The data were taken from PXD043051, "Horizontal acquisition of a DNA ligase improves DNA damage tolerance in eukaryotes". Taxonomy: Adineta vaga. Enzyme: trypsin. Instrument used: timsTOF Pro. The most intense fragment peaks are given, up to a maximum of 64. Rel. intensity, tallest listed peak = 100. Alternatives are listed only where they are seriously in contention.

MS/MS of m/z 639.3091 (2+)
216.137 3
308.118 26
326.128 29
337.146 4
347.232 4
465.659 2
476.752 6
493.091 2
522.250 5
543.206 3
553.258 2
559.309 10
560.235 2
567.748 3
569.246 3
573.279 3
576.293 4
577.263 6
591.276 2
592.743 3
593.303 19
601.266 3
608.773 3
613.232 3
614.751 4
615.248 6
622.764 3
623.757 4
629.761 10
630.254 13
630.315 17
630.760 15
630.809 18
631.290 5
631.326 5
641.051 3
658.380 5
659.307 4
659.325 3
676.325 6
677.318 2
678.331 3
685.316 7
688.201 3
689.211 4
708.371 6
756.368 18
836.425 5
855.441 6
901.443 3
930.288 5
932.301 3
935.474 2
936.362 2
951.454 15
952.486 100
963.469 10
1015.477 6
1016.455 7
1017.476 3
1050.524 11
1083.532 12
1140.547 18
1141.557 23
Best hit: HGMPVYPSFSR
How sure: 99%
Also possible: none found
Modified residues: none
Theoretical neutral mass: 1276.6023 Da
Matched intensity: 54%
Cleavages seen: 7 of 10
Observed mass: 1276.604 Da
Peaks accounted for:
- y5, 593.30
- y6, 756.37
- y7, 855.44
- y8, 952.49
- y8++, 476.75
- y9, 1083.53
- y10, 1140.55
- b3, 326.13
- b5, 522.25
- b6, 685.32
- b9, 1016.46
- y8-NH3, 935.47
- b3-H2O, 308.12
- precursor-H2O++, 630.32
- y10 isotope, 1141.56
Another precursor seems to contribute: QVVDQSAFVER [z=2] - y6 708.37, y7 836.43, y8 951.45, y9 1050.52